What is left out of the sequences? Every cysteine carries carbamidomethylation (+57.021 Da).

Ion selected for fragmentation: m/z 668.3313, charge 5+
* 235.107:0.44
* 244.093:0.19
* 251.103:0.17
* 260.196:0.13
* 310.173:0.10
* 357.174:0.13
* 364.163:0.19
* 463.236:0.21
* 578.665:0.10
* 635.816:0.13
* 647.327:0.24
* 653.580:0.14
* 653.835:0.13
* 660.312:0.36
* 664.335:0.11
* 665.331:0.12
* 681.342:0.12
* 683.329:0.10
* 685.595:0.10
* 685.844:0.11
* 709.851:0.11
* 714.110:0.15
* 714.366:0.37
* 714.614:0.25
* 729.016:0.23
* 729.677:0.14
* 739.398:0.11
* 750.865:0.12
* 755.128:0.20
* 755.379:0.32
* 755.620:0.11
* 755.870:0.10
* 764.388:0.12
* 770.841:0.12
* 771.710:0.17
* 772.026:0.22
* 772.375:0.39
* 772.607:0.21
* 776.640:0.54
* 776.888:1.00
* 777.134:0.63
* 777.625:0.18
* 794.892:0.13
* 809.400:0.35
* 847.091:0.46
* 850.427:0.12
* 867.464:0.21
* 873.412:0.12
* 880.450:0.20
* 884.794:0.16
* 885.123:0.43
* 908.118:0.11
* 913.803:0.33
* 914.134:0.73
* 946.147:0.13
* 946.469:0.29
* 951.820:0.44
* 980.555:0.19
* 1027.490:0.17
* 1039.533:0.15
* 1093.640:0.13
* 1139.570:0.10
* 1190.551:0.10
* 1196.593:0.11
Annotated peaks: 364.163 = y3 +CGK; 463.236 = y4 +V; 770.841 = y13++; 683.329 = y17+++; 729.016 = y18+++ +H; 771.710 = y19+++ +Q; 809.400 = y20+++ +L; 847.091 = y21+++ +L; 884.794 = y22+++ +L; 913.803 = y23+++ +S; 951.820 = y24+++ +N; 235.107 = b2 +SF; 867.464 = b22+++; 885.123 = y22+++ isotope; 914.134 = y23+++ isotope
Suggested sequence: SFSYNSLLLQHRTIHTGERPYVCDVCGK
Reliability: strong, 90%
Could also be: none close
Formula: C145H225N43O44S2
Monoisotopic mass: 3336.6132 Da
Precursor error: +2.1 ppm
Matched intensity: 32%
Backbone bonds with an ion: 13 of 27
Protein: Zinc finger protein 62 homolog (ZFP62, Q8NB50)
Residues: 429-456
Taxon: Homo sapiens
Residues whose order the peaks leave open: S1-F2, S3-Y4, R12-H15, T16-V22, C23-D24, C26-K28

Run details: Sampled organism(s): Homo sapiens. Recorded for this sample: strain: U2OS; treatment: hydroxyurea; time: 24 h; extract: His10-SUMO-2 conjugate purification (denaturing). The protein sample was treated with trypsin for digestion. Method used for fragmentation: HCD.